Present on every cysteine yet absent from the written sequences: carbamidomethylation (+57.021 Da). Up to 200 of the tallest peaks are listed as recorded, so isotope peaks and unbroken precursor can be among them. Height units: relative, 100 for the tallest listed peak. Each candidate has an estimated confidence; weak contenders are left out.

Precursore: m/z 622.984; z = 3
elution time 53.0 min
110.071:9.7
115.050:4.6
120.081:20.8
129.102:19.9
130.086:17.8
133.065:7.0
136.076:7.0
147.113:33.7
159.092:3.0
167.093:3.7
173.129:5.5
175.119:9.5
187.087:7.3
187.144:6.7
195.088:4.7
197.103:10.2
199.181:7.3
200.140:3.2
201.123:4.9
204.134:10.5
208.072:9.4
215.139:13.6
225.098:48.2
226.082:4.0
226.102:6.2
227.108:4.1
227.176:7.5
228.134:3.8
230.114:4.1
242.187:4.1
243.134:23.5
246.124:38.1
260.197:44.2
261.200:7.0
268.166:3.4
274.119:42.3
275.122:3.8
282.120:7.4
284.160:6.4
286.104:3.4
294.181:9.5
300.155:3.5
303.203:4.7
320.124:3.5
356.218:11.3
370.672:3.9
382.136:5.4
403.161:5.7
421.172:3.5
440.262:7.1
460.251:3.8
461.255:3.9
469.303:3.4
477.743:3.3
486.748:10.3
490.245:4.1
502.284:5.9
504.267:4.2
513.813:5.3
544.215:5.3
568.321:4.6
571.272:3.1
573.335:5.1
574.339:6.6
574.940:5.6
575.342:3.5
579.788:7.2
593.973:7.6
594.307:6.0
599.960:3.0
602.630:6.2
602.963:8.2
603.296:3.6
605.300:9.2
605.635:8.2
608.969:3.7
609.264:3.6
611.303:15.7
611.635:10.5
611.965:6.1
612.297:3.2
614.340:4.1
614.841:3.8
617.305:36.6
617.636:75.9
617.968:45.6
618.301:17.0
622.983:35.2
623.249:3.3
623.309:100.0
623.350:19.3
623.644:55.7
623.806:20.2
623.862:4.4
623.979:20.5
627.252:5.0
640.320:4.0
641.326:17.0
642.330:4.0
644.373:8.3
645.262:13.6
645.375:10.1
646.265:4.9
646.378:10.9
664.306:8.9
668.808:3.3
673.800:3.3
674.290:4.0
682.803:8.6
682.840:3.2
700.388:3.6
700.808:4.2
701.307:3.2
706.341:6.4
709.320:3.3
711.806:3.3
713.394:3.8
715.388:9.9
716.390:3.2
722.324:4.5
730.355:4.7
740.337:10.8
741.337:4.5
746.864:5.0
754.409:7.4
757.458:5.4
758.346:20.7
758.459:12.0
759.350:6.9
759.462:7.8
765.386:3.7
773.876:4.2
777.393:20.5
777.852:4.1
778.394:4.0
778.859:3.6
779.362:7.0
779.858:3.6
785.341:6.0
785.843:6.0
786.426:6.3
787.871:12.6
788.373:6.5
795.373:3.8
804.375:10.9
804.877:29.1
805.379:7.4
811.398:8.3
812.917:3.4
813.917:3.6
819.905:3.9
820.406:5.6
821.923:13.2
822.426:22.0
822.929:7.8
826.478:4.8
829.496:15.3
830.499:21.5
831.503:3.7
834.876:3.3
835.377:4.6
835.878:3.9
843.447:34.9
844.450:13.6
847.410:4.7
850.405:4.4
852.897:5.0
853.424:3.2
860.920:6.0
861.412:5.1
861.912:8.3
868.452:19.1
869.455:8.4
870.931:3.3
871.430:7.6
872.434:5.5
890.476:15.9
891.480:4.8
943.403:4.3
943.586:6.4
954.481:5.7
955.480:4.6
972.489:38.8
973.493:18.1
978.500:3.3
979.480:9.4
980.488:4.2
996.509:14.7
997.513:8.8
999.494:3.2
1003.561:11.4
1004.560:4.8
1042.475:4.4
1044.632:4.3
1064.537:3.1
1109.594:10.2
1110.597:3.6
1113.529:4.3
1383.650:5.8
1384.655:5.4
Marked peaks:
m/z 147.113: y1 +K
m/z 260.197: y2 +L
m/z 504.267: y4 +ED
m/z 641.326: y5 +H
m/z 754.409: y6 +L
m/z 868.452: y7 +N
m/z 996.509: y8 +Q
m/z 1109.594: y9 +L
m/z 821.923: y14 2+
m/z 593.973: y15 3+ +H
m/z 225.098: b2 +SH
m/z 282.120: b3 +G
m/z 544.215: b5 +FD
m/z 645.262: b6 +T
m/z 758.346: b7 +L
m/z 871.430: b8 +L
m/z 999.494: b9 +Q
m/z 1113.529: b10 +N
m/z 746.864: b13 2+ +LHE
m/z 804.375: b14 2+ +D
m/z 860.920: b15 2+ +L
m/z 129.102: y1-H2O
m/z 130.086: y1-NH3
m/z 242.187: y2-H2O
m/z 978.500: y8-H2O
m/z 979.480: y8-NH3
m/z 490.245: y8-NH3 2+
m/z 812.917: y14-H2O 2+
m/z 627.252: b6-H2O
m/z 740.337: b7-H2O
m/z 370.672: b7-H2O 2+
m/z 853.424: b8-H2O
m/z 605.300: b11-NH3 2+
m/z 795.373: b14-H2O 2+
m/z 197.103: a2
m/z 730.355: a7
m/z 617.305: prec-NH3 3+
m/z 622.983: prec 3+
m/z 320.124: internal-GFD
m/z 382.136: internal-HED
m/z 421.172: internal-GFDT
m/z 110.071: imm(H)
m/z 120.081: imm(F)
m/z 226.102: b2 isotope
m/z 261.200: y2 isotope
m/z 594.307: y15 3+ isotope
m/z 617.636: prec-NH3 3+ isotope
m/z 617.968: prec-NH3 3+ 2nd isotope
m/z 618.301: prec-NH3 3+ 3rd isotope
m/z 642.330: y5 isotope
m/z 646.265: b6 isotope
m/z 741.337: b7-H2O isotope
m/z 759.350: b7 isotope
m/z 822.426: y14 2+ isotope
m/z 822.929: y14 2+ 2nd isotope
m/z 869.455: y7 isotope
m/z 872.434: b8 isotope
m/z 980.488: y8-NH3 isotope
m/z 997.513: y8 isotope
m/z 1110.597: y9 isotope
Peptide candidates: {"SHGFDTLLQNLHEDLK": 0.99}
Share of listed intensity explained: 39%
Bond coverage: 14 of 15
Protein's organism: Homo sapiens
Neutral mass: 1865.930 Da
Order not fixed by the main ion series: F4-D5

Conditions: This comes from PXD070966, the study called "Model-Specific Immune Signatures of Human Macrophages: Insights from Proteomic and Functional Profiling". Sampled organism(s): Homo sapiens. The sample: material: PBMC-derived macrophages; treatment: IFN-gamma; dose: 10 ng/mL; time: 48 h; medium: RPMI-1640 with 5% human serum and M-CSF. The proteins were cleaved with trypsin. Instrument and fragmentation method: Orbitrap Exploris 480, HCD.